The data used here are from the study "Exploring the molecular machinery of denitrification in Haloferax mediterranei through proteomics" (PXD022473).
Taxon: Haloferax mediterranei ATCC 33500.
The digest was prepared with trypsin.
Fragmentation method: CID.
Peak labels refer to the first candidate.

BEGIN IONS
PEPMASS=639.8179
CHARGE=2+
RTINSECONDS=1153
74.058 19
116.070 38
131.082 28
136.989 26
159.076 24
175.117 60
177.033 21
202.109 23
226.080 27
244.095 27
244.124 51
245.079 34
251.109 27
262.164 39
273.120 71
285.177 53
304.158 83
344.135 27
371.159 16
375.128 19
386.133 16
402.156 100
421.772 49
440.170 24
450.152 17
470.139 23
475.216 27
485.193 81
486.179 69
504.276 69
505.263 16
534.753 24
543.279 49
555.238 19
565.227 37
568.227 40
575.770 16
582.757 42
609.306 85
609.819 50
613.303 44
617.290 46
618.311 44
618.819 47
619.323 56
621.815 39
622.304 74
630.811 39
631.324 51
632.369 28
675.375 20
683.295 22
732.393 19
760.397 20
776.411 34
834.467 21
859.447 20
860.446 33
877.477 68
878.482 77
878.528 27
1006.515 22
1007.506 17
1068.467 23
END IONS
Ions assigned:
b4: 402.156
y2: 304.158
b5-H2O: 485.193
y7+i: 878.482
b3: 273.120
y4: 504.276
b5-NH3: 486.179
y7: 877.477
y1: 175.117
parent-H2O²⁺: 630.811
y6: 776.411
y7-NH3: 860.446
a2: 131.082
b2: 159.076
y8: 1006.515
y5: 675.375
y7-H2O: 859.447
Proposed sequence: GTNETTK[+43.0058]SIER (fairly high, 90%)
Mass error: +0.1 ppm
Matched intensity: 36%
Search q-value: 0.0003
Neutral mass: 1277.621 Da
Residues the ladder does not order: G1-T2, S8-I9